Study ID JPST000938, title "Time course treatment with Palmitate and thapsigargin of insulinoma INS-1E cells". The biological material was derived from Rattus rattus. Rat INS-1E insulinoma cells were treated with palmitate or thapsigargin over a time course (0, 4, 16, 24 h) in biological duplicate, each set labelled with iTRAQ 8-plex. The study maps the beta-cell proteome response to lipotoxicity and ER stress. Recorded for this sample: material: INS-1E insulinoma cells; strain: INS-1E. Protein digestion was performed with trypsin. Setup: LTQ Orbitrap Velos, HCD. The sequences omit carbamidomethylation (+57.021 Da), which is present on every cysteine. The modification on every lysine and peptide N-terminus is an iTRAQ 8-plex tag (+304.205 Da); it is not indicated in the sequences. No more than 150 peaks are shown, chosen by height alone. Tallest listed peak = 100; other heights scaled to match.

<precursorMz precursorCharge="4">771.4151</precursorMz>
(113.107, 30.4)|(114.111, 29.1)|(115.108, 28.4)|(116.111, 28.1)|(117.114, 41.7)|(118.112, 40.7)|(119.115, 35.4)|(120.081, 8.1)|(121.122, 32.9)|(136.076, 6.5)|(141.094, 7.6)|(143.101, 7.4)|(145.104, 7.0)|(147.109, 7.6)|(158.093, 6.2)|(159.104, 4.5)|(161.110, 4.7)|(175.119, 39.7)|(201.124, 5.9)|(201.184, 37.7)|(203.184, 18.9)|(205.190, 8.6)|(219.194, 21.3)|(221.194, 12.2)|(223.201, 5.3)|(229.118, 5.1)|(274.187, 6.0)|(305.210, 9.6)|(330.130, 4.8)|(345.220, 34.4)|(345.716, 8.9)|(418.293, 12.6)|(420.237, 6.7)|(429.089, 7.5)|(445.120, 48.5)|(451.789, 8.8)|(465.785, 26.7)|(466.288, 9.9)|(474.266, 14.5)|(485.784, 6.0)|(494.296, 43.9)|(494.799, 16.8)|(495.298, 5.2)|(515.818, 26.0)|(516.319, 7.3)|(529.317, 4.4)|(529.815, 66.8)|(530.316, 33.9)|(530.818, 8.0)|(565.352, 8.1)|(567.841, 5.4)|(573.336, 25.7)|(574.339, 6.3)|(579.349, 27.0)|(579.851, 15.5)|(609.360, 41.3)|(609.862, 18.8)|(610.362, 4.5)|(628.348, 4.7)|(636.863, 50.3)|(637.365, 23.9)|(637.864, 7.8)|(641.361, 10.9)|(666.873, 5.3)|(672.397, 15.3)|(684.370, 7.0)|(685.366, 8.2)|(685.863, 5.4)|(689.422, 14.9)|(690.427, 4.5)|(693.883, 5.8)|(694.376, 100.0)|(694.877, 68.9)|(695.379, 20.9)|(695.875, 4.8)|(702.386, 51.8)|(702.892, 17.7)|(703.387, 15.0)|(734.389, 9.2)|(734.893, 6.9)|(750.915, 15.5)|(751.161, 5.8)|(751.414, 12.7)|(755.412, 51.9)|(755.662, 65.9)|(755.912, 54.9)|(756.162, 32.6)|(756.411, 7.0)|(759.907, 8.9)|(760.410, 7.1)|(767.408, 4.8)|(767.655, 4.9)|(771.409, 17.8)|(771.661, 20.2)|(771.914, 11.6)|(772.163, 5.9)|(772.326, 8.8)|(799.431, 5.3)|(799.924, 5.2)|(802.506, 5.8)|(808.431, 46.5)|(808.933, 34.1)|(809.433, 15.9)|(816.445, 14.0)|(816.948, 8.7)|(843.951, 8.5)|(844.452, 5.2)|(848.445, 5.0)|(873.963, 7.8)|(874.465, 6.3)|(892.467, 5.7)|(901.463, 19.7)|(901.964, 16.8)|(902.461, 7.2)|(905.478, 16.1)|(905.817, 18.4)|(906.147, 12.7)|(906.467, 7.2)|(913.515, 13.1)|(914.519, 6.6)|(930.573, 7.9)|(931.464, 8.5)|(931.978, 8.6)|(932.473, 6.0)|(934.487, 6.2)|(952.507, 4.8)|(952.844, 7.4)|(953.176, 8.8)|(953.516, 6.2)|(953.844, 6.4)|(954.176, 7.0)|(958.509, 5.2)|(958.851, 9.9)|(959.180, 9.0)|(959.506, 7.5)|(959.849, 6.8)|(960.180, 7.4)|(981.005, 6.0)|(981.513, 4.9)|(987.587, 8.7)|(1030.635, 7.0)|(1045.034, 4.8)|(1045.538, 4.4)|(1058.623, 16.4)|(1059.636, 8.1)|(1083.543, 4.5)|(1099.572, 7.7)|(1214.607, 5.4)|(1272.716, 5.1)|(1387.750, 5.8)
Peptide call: LRDLQGAVDDLDADM(+15.99)KEVEAVR 99%
Formula: C116[13C]14H220N36[15N]2O45S | Monoisotopic mass: 3081.6226 Da | Matched intensity: 74% | Bonds covered: 19 of 21 | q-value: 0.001 | Observed mass: 3081.631 Da
Fragment annotation: reporter ion = 113.107 | reporter ion = 114.111 | reporter ion = 115.108 | reporter ion = 116.111 | reporter ion = 117.114 | reporter ion = 118.112 | reporter ion = 119.115 | reporter ion = 121.122 | y1-NH3 = 158.093 | y1 = 175.119 | internal DL-CO = 201.124 | internal DL = 229.118 | y2 = 274.187 | cleaved tag = 305.210 | internal VDD = 330.130 | y3 = 345.220 | b1 = 418.293 | b5++ = 465.785 | b5++ iso1 = 466.288 | y4 = 474.266 | b6-NH3++ = 485.784 | b6++ = 494.296 | b6++ iso1 = 494.799 | b6++ iso2 = 495.298 | b7++ = 529.815 | b7++ iso1 = 530.316 | b7++ iso2 = 530.818 | y7++ = 567.841 | y5 = 573.336 | y5 iso1 = 574.339 | b8++ = 579.349 | b8++ iso1 = 579.851 | y8-CH4SO++ = 609.360 | y8-CH4SO++ iso1 = 609.862 | y8-CH4SO++ iso2 = 610.362 | b9-NH3++ = 628.348 | b9++ = 636.863 | b9++ iso1 = 637.365 | b9++ iso2 = 637.864 | y8++ = 641.361 | b3-NH3 = 672.397 | y6-H2O = 684.370 | b3 = 689.422 | b3 iso1 = 690.427 | b10++ = 694.376 | b10++ iso1 = 694.877 | b10++ iso2 = 695.379 | b10++ iso3 = 695.875 | y10-CH4SO++ = 702.386 | y10-CH4SO++ iso1 = 702.892 | y10-CH4SO++ iso2 = 703.387 | y10++ = 734.389 | y10++ iso1 = 734.893 | b11++ = 750.915 | b11++ iso1 = 751.414 | precursor-CH4SO++++ = 755.412 | precursor-CH4SO++++ iso1 = 755.662 | precursor-CH4SO++++ iso2 = 755.912 | precursor-CH4SO++++ iso3 = 756.162 | precursor++++ = 771.409 | precursor++++ iso1 = 771.661 | precursor++++ iso2 = 771.914 | precursor++++ iso3 = 772.163 | b12-H2O++ = 799.431 | b12-H2O++ iso1 = 799.924 | b4 = 802.506 | b12++ = 808.431 | b12++ iso1 = 808.933 | b12++ iso2 = 809.433 | y12-CH4SO++ = 816.445 | y12-CH4SO++ iso1 = 816.948 | b13++ = 843.951 | b13++ iso1 = 844.452 | y12++ = 848.445 | b14++ = 901.463 | b14++ iso1 = 901.964 | b14++ iso2 = 902.461 | b5 = 930.573 | b6 = 987.587 | a7 = 1030.635 | b7 = 1058.623 | b7 iso1 = 1059.636 | b9 = 1272.716 | b10 = 1387.750